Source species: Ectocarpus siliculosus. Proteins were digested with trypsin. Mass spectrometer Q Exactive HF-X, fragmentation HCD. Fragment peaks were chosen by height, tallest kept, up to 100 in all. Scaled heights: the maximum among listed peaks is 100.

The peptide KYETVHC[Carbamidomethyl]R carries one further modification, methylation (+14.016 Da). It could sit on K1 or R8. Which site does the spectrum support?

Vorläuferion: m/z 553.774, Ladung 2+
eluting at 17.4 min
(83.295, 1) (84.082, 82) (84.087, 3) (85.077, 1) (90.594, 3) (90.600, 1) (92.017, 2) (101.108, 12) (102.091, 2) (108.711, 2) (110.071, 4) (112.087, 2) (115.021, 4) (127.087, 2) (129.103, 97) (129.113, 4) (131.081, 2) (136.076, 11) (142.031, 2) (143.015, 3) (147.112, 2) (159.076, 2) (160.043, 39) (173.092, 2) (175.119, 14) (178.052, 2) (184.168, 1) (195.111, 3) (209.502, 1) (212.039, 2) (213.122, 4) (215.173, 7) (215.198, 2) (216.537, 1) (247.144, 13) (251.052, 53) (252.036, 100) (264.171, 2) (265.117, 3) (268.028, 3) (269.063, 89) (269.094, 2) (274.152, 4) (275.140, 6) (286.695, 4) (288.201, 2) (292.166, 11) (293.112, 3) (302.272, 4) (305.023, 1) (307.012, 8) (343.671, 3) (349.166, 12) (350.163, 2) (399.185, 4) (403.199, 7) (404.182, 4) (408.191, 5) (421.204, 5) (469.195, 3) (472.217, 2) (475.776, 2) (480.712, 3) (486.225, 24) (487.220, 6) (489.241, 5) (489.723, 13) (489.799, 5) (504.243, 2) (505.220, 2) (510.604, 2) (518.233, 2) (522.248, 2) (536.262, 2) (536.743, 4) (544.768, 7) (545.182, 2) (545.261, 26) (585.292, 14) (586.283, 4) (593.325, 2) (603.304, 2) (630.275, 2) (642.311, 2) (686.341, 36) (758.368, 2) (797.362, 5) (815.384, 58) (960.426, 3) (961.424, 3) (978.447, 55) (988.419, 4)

The modification must be on R8, not on K1, to fit y(5) at 686.341, y(6) at 815.384 and y(7) at 978.447. It sits on R8: KYETVHC[Carbamidomethyl]R[Methyl].

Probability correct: 99%
Assigned peaks:
- imm. K-NH3, 84.082
- a(1), 101.108
- imm. H, 110.071
- imm. Y, 136.076
- a(2), 264.171
- b(2)-H2O, 274.152
- b(2)-NH3, 275.140
- b(2), 292.166
- y(5)²⁺, 343.671
- y(2), 349.166
- y(6)-H2O²⁺, 399.185
- b(3)-H2O, 403.199
- b(3)-NH3, 404.182
- y(6)²⁺, 408.191
- b(3), 421.204
- y(3)-NH3, 469.195
- y(3), 486.225
- y(7)²⁺, 489.723
- b(4)-H2O, 504.243
- b(4)-NH3, 505.220
- b(4), 522.248
- prec-H2O²⁺, 544.768
- prec-NH3²⁺, 545.261
- y(4), 585.292
- b(5)-H2O, 603.304
- y(5), 686.341
- y(6)-H2O, 797.362
- y(6), 815.384
- y(7)-H2O, 960.426
- y(7)-NH3, 961.424
- y(7), 978.447